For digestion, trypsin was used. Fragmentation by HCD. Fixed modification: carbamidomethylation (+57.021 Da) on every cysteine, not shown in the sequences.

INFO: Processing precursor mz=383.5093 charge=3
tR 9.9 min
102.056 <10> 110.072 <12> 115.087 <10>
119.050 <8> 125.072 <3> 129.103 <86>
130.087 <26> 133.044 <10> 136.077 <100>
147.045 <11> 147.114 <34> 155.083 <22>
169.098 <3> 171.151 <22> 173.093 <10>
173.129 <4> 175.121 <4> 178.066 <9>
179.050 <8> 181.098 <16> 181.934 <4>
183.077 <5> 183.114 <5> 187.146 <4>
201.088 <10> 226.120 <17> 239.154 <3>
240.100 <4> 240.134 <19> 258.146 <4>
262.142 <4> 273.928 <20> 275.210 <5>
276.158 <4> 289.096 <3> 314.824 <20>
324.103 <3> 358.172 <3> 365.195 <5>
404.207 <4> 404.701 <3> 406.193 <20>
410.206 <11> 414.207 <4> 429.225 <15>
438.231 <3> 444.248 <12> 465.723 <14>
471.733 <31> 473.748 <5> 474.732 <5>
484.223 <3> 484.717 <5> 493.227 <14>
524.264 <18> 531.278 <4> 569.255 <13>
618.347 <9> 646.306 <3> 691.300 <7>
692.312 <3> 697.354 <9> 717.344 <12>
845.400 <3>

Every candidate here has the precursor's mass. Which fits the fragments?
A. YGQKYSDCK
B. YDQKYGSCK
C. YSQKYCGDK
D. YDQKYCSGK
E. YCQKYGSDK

Answer: E

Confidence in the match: high
Ions assigned: Y immonium at 136.077, y1-H2O at 129.103, y1 at 147.114, y1-NH3 at 130.087, y4 at 406.193, y8 2+ at 493.227, y5 at 569.255, C(cam) immonium at 133.044, y6 at 697.354, y8-NH3 2+ at 484.717, y7-H2O 2+ at 404.207, y2 at 262.142, y7-NH3 2+ at 404.701, b2 at 324.103, y8-H2O 2+ at 484.223